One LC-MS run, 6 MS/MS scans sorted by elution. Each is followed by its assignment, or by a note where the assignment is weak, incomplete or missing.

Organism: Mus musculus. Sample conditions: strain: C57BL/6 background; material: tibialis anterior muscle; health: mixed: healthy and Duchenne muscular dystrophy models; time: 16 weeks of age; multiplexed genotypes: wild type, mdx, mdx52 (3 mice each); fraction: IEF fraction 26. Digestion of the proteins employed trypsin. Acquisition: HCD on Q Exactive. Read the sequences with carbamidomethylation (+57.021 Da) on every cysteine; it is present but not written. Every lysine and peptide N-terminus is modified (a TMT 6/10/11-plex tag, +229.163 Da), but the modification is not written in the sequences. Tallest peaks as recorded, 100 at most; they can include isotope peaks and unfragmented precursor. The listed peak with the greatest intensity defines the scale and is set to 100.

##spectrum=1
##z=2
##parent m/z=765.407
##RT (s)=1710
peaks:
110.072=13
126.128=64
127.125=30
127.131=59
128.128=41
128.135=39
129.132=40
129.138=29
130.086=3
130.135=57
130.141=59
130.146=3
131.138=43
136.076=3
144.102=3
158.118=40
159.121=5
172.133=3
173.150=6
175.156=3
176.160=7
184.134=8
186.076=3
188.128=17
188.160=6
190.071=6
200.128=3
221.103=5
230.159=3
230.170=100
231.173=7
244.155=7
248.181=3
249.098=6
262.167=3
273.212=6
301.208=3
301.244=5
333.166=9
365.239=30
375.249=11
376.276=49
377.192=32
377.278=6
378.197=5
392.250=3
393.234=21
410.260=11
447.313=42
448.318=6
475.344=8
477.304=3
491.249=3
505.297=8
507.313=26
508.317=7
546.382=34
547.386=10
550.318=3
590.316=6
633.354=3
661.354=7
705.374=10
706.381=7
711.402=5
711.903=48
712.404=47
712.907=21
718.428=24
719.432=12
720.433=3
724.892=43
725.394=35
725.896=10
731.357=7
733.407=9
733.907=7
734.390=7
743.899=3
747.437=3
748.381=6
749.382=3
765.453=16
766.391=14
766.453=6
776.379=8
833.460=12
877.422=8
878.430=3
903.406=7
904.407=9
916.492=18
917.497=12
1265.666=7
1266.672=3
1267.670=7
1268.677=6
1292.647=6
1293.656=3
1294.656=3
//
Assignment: YRM(ox)DGDVAK as its M+1 isotope [good, 90%]
Calculated mass: 1527.8121 Da
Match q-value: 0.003
Residues the ladder does not order: R2-M3, G5-D6
Interpreted peaks:
- cleaved tag, 230.170
- tag reporter, 126.128
- tag reporter, 127.131
- tag reporter, 130.141
- tag reporter, 130.135
- y1, 376.276
- tag reporter, 131.138
- y2, 447.313
- tag reporter, 128.128
- tag reporter, 129.132
- tag reporter, 128.135
- y3, 546.382
- tag reporter, 127.125
- a1, 365.239
- tag reporter, 129.138
- y5, 718.428
- b1, 393.234
- y7-CH4SO, 916.492
- y6, 833.460
- y5 isotope, 719.432
- y7-CH4SO isotope, 917.497
- y3 isotope, 547.386
- cleaved tag isotope, 231.173
- y1 isotope, 377.278
- y2 isotope, 448.318
- tag reporter, 130.146
- immonium Y, 136.076
- y5 2nd isotope, 720.433

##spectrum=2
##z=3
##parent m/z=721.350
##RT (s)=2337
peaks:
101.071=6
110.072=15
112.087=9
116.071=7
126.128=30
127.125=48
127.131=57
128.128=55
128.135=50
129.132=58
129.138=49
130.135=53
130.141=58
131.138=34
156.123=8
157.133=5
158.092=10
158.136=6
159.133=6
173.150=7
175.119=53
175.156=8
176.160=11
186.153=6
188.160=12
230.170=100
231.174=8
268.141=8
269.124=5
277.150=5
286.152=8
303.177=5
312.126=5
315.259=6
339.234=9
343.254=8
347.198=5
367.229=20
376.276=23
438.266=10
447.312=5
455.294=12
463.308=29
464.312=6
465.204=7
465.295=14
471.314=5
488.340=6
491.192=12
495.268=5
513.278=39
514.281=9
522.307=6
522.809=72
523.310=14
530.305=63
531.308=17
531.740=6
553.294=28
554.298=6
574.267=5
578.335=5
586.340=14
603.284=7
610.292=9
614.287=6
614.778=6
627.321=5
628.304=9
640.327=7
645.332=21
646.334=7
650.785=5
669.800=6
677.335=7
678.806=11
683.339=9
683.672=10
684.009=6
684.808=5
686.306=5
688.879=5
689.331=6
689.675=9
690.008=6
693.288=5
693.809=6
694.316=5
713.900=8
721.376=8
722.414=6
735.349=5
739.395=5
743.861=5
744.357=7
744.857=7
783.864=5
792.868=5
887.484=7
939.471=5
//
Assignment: HADSVAELGEQIDNLQR with a potassium ion in place of a proton (+37.956 Da); the site is not settled [good, 90%]
Interpreted peaks:
- cleaved tag, 230.170
- y4, 530.305
- tag reporter, 130.141
- tag reporter, 129.132
- tag reporter, 127.131
- tag reporter, 128.128
- tag reporter, 130.135
- y1, 175.119
- tag reporter, 128.135
- tag reporter, 129.138
- tag reporter, 127.125
- y4-NH3, 513.278
- tag reporter, 131.138
- tag reporter, 126.128
- b3, 553.294
- y5, 645.332
- b1, 367.229
- y4 isotope, 531.308
- immonium H, 110.072
- y1-NH3, 158.092
- b2, 438.266
- y5-NH3, 628.304
- a1, 339.234
- y4-NH3 isotope, 514.281
- immonium R-NH3, 112.087
- y2-NH3, 286.152
- cleaved tag isotope, 231.174
- y5 isotope, 646.334
- b4, 640.327
- y10-H2O 2+, 603.284
- b3 isotope, 554.298
- immonium Q, 101.071
- y2, 303.177
- y5-H2O, 627.321
- b7, 939.471
- b3 2+, 277.150
- b5, 739.395

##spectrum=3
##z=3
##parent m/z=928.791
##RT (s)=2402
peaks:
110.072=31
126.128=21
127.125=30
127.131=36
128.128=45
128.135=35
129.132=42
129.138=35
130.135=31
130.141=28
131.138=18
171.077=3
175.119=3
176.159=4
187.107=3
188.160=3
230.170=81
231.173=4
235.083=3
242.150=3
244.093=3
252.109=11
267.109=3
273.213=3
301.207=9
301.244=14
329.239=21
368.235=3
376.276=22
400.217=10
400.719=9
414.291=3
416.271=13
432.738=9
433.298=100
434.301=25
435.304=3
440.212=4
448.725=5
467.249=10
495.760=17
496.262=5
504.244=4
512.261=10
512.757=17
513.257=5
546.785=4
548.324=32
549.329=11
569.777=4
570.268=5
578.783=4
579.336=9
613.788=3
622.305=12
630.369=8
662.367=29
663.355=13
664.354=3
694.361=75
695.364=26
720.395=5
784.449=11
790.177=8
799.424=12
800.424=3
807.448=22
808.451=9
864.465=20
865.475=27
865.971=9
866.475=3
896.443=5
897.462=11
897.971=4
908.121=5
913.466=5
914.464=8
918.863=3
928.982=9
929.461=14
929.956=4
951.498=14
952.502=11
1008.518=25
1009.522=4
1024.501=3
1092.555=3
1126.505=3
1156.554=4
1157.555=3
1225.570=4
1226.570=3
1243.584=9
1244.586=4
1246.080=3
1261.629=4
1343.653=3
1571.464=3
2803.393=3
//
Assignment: VSYDLGSGM(ox)TSVVSN(deam)QNHNDGK [fair, 65%] / VSYDLGSGM(ox)TSVVSNQ(deam)NHNDGK [speculative, 25%] / VSYDLGSGM(ox)TSVVSNQN(deam)HNDGK [speculative, 5%]
Protein: Laminin subunit alpha-2 (Lama2, Q60675)
Interpreted peaks (first sequence):
- y2, 433.298
- cleaved tag, 230.170
- b4, 694.361
- tag reporter, 128.128
- tag reporter, 129.132
- tag reporter, 127.131
- tag reporter, 129.138
- tag reporter, 128.135
- y3, 548.324
- immonium H, 110.072
- tag reporter, 130.135
- tag reporter, 127.125
- y4, 662.367
- tag reporter, 130.141
- b4 isotope, 695.364
- b8, 1008.518
- y2 isotope, 434.301
- b5, 807.448
- y1, 376.276
- b1, 329.239
- tag reporter, 126.128
- b6, 864.465
- tag reporter, 131.138
- y7-NH3 2+, 512.757
- b7, 951.498
- a1, 301.244
- b2, 416.271
- y5, 799.424
- int NH, 252.109
- b7 isotope, 952.502
- y3 isotope, 549.329
- y5 2+, 400.217
- y7-H2O 2+, 512.261
- b5 isotope, 808.451
- y5 2+ isotope, 400.719
- y9, 1243.584
- b3, 579.336
- y6, 913.466
- y6-NH3, 896.443
- y7-NH3 2+ isotope, 513.257
- y6-NH3 2+, 448.725
- y8-NH3 2+, 570.268
- y8-H2O 2+, 569.777
- y8, 1156.554
- b8 isotope, 1009.522
- y8 2+, 578.783
- y9-H2O, 1225.570
- y9 isotope, 1244.586
- cleaved tag isotope, 231.173
- y7-NH3, 1024.501
- y8 isotope, 1157.555
- int N(deam)Q, 244.093
- int SV, 187.107
- y9-H2O isotope, 1226.570
- y9-NH3 2+, 613.788
- y5 isotope, 800.424
- y2 2nd isotope, 435.304

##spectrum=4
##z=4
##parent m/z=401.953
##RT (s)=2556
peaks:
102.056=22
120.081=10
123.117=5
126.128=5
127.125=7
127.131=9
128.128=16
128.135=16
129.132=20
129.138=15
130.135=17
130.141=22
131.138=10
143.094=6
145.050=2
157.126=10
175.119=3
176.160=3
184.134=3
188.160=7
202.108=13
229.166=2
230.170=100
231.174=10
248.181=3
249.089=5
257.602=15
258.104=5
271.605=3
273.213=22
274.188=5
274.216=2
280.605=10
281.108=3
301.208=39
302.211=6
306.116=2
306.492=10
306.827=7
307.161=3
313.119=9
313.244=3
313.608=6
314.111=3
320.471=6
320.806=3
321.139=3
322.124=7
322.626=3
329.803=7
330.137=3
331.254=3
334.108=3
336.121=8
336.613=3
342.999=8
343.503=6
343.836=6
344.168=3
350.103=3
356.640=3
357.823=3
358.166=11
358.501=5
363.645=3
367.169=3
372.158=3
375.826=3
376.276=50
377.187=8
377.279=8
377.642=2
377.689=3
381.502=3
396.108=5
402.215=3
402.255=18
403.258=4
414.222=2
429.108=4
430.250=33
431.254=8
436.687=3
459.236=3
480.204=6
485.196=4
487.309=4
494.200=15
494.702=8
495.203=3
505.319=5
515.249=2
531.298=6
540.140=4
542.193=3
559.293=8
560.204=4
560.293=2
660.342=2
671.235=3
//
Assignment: AEEEFNIEK and a calcium ion in place of two protons (+37.947 Da), position not fixed by the fragments [good, 90%]
Interpreted peaks:
- cleaved tag, 230.170
- y1, 376.276
- b1, 301.208
- b2, 430.250
- tag reporter, 130.141
- immonium E, 102.056
- a1, 273.213
- tag reporter, 129.132
- tag reporter, 130.135
- tag reporter, 128.128
- tag reporter, 128.135
- tag reporter, 129.138
- tag reporter, 131.138
- immonium F, 120.081
- cleaved tag isotope, 231.174
- tag reporter, 127.131
- y1 isotope, 377.279
- b3, 559.293
- y4-NH3 2+, 377.187
- b2 isotope, 431.254
- tag reporter, 127.125
- b1 isotope, 302.211
- a3, 531.298
- tag reporter, 126.128
- int FNIE(ca), 542.193
- y4-NH3 2+ isotope, 377.689
- y5 2+, 459.236
- b3 isotope, 560.293
- a1 isotope, 274.216

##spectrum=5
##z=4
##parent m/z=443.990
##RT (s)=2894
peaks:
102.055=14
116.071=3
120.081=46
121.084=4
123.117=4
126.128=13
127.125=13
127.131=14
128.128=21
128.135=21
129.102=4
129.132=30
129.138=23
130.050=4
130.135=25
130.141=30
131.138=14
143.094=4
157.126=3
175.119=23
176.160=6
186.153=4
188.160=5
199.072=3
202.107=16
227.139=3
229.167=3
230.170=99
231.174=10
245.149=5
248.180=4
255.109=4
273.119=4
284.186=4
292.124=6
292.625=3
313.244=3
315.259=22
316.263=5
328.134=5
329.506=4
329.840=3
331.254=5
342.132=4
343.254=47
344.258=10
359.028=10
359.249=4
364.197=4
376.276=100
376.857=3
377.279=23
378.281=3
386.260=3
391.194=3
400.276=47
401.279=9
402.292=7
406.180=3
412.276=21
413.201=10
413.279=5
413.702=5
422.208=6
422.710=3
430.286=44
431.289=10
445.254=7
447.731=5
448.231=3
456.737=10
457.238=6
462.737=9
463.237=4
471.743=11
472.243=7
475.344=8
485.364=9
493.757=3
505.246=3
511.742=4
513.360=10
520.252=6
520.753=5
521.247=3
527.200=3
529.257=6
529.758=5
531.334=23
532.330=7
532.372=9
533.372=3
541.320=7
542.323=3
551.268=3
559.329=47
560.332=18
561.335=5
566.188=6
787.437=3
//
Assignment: LSEIDVSTEGVK and a calcium ion in place of two protons (+37.947 Da), position not fixed by the fragments [good, 90%]
Protein: EF-hand domain-containing protein D2 (Efhd2, Q9D8Y0)
Interpreted peaks:
- y1, 376.276
- cleaved tag, 230.170
- b3, 559.329
- b1, 343.254
- b2, 430.286
- tag reporter, 129.132
- tag reporter, 130.141
- tag reporter, 130.135
- a3, 531.334
- tag reporter, 129.138
- y1 isotope, 377.279
- a1, 315.259
- b2-H2O, 412.276
- tag reporter, 128.135
- tag reporter, 128.128
- b3 isotope, 560.332
- tag reporter, 131.138
- immonium E, 102.055
- tag reporter, 127.131
- tag reporter, 126.128
- tag reporter, 127.125
- b1 isotope, 344.258
- cleaved tag isotope, 231.174
- b2 isotope, 431.289
- y2, 475.344
- a2, 402.292
- b3-H2O, 541.320
- b3 2nd isotope, 561.335
- b2-H2O isotope, 413.279
- a1 isotope, 316.263
- y1-NH3, 359.249
- y7 2+, 493.757
- b3-H2O isotope, 542.323
- y1 2nd isotope, 378.281
- b5, 787.437
- y8 2+, 551.268

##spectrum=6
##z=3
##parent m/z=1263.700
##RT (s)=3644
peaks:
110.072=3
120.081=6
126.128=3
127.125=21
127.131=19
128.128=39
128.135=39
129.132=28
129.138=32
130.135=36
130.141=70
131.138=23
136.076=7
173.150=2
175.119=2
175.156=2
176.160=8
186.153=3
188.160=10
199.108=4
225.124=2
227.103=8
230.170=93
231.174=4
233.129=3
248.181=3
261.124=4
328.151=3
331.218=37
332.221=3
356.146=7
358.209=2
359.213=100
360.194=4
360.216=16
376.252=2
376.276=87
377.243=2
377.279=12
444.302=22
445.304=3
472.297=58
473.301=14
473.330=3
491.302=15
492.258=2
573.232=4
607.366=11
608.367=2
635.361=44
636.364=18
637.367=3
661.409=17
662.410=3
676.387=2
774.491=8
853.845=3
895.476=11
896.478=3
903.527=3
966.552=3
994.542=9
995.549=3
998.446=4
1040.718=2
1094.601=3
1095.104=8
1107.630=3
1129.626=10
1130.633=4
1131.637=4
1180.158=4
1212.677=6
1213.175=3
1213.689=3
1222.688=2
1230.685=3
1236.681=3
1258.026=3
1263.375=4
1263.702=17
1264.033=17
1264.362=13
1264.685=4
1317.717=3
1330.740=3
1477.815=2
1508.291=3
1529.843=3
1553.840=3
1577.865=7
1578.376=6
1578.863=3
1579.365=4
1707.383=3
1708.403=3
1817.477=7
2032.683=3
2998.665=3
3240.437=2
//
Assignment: EIYPYVIQELRPTLN(deam)ELGISTPEELGLDK [fair, 65%] / EIYPYVIQELRPTLNELGISTPEELGLDK as its M+1 isotope [speculative, 10%] / EIYPYVIQ(deam)ELRPTLNELGISTPEELGLDK [speculative, 10%]
Protein: Cytochrome c oxidase subunit 5A, mitochondrial (Cox5a, P12787)
Interpreted peaks (first sequence):
- b1, 359.213
- cleaved tag, 230.170
- y1, 376.276
- tag reporter, 130.141
- b2, 472.297
- b3, 635.361
- tag reporter, 128.135
- tag reporter, 128.128
- a1, 331.218
- tag reporter, 130.135
- tag reporter, 129.138
- tag reporter, 129.132
- tag reporter, 131.138
- a2, 444.302
- tag reporter, 127.125
- tag reporter, 127.131
- b3 isotope, 636.364
- y4, 661.409
- b1 isotope, 360.216
- y2, 491.302
- b2 isotope, 473.301
- y1 isotope, 377.279
- a3, 607.366
- b5, 895.476
- y8, 1129.626
- b6, 994.542
- y5, 774.491
- b16 2+, 1095.104
- int PE, 227.103
- y26 2+, 1577.865
- int PEE, 356.146
- immonium Y, 136.076
- y9-H2O, 1212.677
- y26 2+ isotope, 1578.376
- cleaved tag isotope, 231.174
- int PT, 199.108
- b18 2+, 1180.158
- y8 2nd isotope, 1131.637
- int PYV, 360.194
- int YP, 261.124
- y8 isotope, 1130.633
- parent-NH3 3+, 1258.026
- b19 2+, 1236.681
- y9-H2O isotope, 1213.689
- a2 isotope, 445.304
- tag reporter, 126.128
- b3 2nd isotope, 637.367
- y4 isotope, 662.410
- b24 2+, 1508.291
- y9, 1230.685
- b6 isotope, 995.549
- b5 isotope, 896.478
- y6, 903.527
- a1 isotope, 332.221
- b28 2+, 1707.383
- int YP-CO, 233.129
- b21 2+, 1330.740
- a6, 966.552
- y10, 1317.717
- int TPE, 328.151
- b7, 1107.630
- a3 isotope, 608.367
- b10, 1477.815